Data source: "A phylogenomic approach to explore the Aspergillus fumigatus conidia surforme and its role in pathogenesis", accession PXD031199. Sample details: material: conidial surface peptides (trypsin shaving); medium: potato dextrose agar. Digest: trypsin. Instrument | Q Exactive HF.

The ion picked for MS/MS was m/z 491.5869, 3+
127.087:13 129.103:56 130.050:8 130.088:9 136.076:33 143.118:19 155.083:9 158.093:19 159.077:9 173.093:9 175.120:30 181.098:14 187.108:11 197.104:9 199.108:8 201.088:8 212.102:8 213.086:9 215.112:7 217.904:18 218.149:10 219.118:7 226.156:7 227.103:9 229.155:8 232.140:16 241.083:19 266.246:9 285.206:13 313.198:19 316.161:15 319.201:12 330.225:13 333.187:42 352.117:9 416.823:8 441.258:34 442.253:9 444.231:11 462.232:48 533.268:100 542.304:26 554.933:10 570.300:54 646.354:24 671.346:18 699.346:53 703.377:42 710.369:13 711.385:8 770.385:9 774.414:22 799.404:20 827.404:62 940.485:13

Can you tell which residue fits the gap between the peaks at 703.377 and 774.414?
Gap of 71.037 observed, consistent with residue mass 71.037 for alanine (A).

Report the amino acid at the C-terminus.
Residue: arginine (R).

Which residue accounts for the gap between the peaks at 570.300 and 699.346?
The separation is 129.046, consistent with glutamate (E) at residue mass 129.043.

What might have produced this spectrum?
RGVQEEAGLAETGR
Confidence: firm, 99%
Competing matches: none close

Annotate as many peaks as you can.
y5 = 533.268 | b8 = 827.404 | b5 = 570.300 | b6 = 699.346 | y4 = 462.232 | y7 = 703.377 | y3 = 333.187 | b4 = 441.258 | y1 = 175.120 | a5 = 542.304 | y6 = 646.354 | y8 = 774.414 | a8 = 799.404 | y1-NH3 = 158.093 | b3 = 313.198 | a6 = 671.346 | y2 = 232.140 | y3-NH3 = 316.161 | b9 = 940.485 | a3 = 285.206 | int. TG = 159.077 | int. EA-CO = 173.093 | b7 = 770.385 | b2-NH3 = 197.104 | int. EA = 201.088 | y2-NH3 = 215.112

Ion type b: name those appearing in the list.
b3, b4, b5, b6, b7, b8 and b9.

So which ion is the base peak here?
The peak at m/z 533.268 belongs to y5, i.e. the last 5 residues (AETGR), charge 1+.